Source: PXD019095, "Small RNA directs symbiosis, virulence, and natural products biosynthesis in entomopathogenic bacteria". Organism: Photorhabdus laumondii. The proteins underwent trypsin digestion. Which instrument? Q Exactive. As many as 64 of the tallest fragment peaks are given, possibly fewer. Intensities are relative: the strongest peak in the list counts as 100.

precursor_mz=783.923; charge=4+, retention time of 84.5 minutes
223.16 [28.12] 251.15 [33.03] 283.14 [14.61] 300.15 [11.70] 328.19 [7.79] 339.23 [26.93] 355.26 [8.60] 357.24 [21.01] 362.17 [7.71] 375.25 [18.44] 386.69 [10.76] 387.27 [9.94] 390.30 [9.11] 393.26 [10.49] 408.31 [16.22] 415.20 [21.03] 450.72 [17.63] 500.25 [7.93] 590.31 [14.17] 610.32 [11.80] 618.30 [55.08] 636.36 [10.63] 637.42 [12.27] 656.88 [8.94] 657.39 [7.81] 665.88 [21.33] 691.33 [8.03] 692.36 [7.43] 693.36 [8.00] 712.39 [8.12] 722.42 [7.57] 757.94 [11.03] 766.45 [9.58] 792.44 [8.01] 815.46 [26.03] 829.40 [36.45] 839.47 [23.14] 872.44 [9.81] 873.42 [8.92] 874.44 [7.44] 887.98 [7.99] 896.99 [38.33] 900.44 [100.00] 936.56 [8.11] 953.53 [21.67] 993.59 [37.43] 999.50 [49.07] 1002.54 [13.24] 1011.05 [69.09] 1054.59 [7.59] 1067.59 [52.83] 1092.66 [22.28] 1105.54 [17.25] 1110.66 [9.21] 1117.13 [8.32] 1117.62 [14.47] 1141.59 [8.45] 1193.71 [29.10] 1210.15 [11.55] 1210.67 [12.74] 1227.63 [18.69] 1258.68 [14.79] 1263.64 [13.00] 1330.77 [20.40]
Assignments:
* 387.27 = y_3 +LVR
* 637.42 = y_5 +HI
* 766.45 = y_6 +E
* 936.56 = y_8 +GI
* 993.59 = y_9 +G
* 1092.66 = y_10 +V
* 1193.71 = y_11 +T
* 1330.77 = y_12 +H
* 665.88 = y_12²⁺
* 722.42 = y_13²⁺ +L
* 757.94 = y_14²⁺ +A
* 815.46 = y_15²⁺ +D
* 896.99 = y_16²⁺ +Y
* 953.53 = y_17²⁺ +I
* 1011.05 = y_18²⁺ +D
* 1067.59 = y_19²⁺ +L
* 1117.13 = y_20²⁺ +V
* 251.15 = b_2 +HI
* 618.30 = b_5 +FGY
* 386.69 = b_7²⁺ +PG
* 829.40 = b_8 +G
* 415.20 = b_8²⁺
* 900.44 = b_9 +A
* 450.72 = b_9²⁺
* 999.50 = b_10 +V
* 500.25 = b_10²⁺
* 1227.63 = b_12 +LD
* 656.88 = y_12-H2O²⁺
* 887.98 = y_16-H2O²⁺
* 1002.54 = y_18-NH3²⁺
* 223.16 = a_2
* 590.31 = a_5
* 872.44 = a_9
* 283.14 = int(PGGA)
* 300.15 = int(DAL)
* 328.19 = int(VLD)
* 657.39 = y_12-H2O²⁺ 13C
* 1117.62 = y_20²⁺ 13C
Leading candidate: HIFGYPGGAVLDIYDALHTVGGIEHILVR
Probability correct: 0.99
Lower-ranked matches: n/a
Mods: none
Elemental formula: C146H222N38O39
Theoretical neutral mass: 3131.6556 Da
Backbone bonds with an ion: 20 of 28
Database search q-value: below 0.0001
Protein match: Acetolactate synthase (ilvI, A0A6L9JLB0)
Position in protein: 21-49
Species: Photorhabdus laumondii